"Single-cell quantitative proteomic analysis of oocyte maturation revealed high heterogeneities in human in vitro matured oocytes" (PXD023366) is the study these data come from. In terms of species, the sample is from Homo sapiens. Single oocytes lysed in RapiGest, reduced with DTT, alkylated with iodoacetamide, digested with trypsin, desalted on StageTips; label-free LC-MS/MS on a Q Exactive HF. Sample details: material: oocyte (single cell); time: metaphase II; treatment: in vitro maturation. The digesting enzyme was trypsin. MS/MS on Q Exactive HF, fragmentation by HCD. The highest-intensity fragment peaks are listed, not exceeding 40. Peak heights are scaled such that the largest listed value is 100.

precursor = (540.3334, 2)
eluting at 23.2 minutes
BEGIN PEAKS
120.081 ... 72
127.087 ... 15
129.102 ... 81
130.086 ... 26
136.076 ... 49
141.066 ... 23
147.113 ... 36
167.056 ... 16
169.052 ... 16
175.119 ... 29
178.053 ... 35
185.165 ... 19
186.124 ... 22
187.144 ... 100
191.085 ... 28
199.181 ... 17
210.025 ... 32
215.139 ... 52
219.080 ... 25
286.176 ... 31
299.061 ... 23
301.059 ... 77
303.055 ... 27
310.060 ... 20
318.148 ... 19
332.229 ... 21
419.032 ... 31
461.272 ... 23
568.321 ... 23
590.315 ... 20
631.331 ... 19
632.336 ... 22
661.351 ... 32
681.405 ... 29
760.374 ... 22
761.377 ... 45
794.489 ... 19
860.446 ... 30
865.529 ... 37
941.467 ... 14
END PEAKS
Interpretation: TLALLGNHLK
Assignment confidence: firm, 99%
Mods: none; Formula: C49H86N14O13; Mass error: +2.2 ppm; Backbone bonds with an ion: 5 of 9; From protein: Inactive protein-arginine deiminase type-6 (PADI6, Q6TGC4); Observed mass: 1078.652 Da; Specificity: one end was not made by the enzyme; Order not fixed by the main ion series: T1-L2, G6-L9
Interpreted peaks:
147.113 y1 +K
568.321 y5
681.405 y6 +L
794.489 y7 +L
865.529 y8 +A
215.139 b2 +TL
286.176 b3 +A
129.102 y1-H2O
130.086 y1-NH3
187.144 a2